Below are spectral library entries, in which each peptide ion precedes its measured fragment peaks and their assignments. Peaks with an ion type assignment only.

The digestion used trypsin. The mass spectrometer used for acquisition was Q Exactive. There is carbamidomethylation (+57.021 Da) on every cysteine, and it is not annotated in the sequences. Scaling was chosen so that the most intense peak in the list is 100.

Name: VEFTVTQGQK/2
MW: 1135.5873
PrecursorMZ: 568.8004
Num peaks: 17
84.045 29 imm(E-H2O)
84.081 46 imm(K-NH3)
101.071 29 imm(Q)
102.055 51 imm(E)
120.081 100 imm(F)
129.102 58 y1-H2O+
130.086 24 y1-NH3+
147.112 45 y1+
201.123 89 a2+
229.117 81 b2+
332.191 20 y3+
443.223 9 y4-NH3+
460.251 10 y4+
561.299 37 y5+
660.361 26 y6+
761.409 23 y7+
908.473 30 y8+
Probability: 0.99